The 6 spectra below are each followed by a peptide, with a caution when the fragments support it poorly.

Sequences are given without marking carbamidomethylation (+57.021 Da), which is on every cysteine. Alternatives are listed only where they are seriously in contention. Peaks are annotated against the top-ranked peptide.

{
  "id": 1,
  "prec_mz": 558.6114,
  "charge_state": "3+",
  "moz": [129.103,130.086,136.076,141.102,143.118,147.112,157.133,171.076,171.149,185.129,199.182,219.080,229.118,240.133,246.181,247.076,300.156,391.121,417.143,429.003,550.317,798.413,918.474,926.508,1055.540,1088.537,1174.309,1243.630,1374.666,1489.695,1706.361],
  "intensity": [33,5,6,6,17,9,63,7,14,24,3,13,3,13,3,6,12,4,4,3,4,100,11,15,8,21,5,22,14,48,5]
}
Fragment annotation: 136.076 is Y immonium, 157.133 is a2, 185.129 is b2, 219.080 is internal MS, 229.118 is internal LD, 247.076 is internal DM, 300.156 is b3, 798.413 is y6, 926.508 is y7, 1055.540 is y8, 1243.630 is y10, 1374.666 is y11, 1489.695 is y12
Top hit: ALDMSTEKPYYVTR
Estimated confidence: 90%
Other candidates: -

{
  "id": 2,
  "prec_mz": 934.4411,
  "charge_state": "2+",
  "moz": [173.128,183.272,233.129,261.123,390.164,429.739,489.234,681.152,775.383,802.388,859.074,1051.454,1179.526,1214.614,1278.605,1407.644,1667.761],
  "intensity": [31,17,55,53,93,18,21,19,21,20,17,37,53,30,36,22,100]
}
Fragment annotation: 173.128 is a2, 233.129 is internal PY-CO, 261.123 is internal PY, 390.164 is internal PYE, 489.234 is internal PYEV, 775.383 is y7, 1051.454 is y9, 1179.526 is y10, 1278.605 is y11, 1407.644 is y12, 1667.761 is y14
Top hit: SLPYEVQEM(ox)NNDATLK
Estimated confidence: 90%
Other candidates: -

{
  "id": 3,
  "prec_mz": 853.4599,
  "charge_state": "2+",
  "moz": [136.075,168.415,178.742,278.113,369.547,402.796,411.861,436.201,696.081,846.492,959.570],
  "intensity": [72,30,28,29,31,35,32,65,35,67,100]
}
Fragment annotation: 136.075 is Y immonium, 278.113 is b2, 436.201 is y4, 846.492 is y8, 959.570 is y9
Top hit: YNNGANLLLLAISSDK
Estimated confidence: 90%
Other candidates: -

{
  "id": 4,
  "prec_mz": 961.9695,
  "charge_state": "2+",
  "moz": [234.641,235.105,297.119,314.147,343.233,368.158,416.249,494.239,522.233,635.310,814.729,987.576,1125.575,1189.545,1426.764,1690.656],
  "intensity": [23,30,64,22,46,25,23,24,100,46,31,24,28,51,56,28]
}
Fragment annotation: 368.158 is b4, 494.239 is a6, 522.233 is b6, 635.310 is b7, 1189.545 is y11
Top hit: (pyro)-QQAGPGLVFVEGGTFTM(ox)GK
Estimated confidence: 60%
Other candidates: something else 40%

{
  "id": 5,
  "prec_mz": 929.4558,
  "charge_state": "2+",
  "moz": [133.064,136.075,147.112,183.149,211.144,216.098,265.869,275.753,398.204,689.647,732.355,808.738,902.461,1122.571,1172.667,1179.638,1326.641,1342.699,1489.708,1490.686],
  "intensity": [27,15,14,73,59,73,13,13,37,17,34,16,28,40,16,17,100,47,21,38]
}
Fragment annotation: 136.075 is Y immonium, 147.112 is y1, 732.355 is y6, 902.461 is y8, 1326.641 is y12, 1489.708 is y13
Top hit: GTPLYGFGYGLSYTSFK
Estimated confidence: 90%
Other candidates: -

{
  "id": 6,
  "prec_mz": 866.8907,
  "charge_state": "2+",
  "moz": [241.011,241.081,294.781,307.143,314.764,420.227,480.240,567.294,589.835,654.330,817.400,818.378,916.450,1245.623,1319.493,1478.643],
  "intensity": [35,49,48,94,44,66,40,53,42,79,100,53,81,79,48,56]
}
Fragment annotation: 241.081 is b2-H2O, 307.143 is y2, 420.227 is y3, 567.294 is y4, 654.330 is y5, 817.400 is y6, 916.450 is y7, 1245.623 is y10
Top hit: EENDTDIVYSFLCK
Estimated confidence: 99%
Other candidates: -

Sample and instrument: Taxonomy: Flavobacterium johnsoniae. Protease for the digest: trypsin. Spectra were acquired on Q Exactive Plus. These are deconvoluted peaks, so an ion of higher charge, the precursor included, can appear at its 1+ m/z.